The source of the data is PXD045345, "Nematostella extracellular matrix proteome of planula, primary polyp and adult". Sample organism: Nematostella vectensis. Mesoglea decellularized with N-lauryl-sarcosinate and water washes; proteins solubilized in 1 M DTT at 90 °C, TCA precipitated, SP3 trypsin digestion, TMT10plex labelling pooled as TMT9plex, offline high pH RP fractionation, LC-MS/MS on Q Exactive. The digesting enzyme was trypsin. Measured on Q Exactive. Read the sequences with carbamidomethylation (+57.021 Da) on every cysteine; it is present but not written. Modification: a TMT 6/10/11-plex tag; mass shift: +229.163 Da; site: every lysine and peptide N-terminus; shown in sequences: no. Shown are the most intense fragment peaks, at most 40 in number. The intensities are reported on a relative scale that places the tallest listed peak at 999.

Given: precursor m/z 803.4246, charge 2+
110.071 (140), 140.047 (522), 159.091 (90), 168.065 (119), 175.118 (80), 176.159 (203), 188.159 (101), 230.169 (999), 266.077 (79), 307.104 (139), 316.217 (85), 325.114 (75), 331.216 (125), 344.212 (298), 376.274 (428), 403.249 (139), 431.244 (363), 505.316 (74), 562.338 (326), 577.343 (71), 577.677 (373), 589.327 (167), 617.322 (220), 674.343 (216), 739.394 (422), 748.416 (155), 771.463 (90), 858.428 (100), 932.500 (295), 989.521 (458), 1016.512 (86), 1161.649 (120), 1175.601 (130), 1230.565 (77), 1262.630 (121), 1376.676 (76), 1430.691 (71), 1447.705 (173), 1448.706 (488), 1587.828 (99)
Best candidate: NSWGPSWGEK
Posterior probability: 99%
Lower-ranked matches: nothing close
Modifications: only the fixed ones | Elemental formula: C68[13C]8H110N16[15N]2O20 | Intensity explained: 56% | Backbone bonds with an ion: 8 of 9 | Source protein: Peptidase C1A papain C-terminal domain-containing protein (NEMVEDRAFT_v1g204928, A7S0K3)
Ion assignments: y1 = 376.274 | y2 = 505.316 | y3 = 562.338 | y4 = 748.416 | y6 = 932.500 | y7 = 989.521 | y8 = 1175.601 | y9 = 1262.630 | b1 = 344.212 | b2 = 431.244 | b3 = 617.322 | b4 = 674.343 | b6 = 858.428 | b9 = 1230.565 | a1 = 316.217 | a2 = 403.249 | a3 = 589.327 | immonium W = 159.091 | cleaved tag = 230.169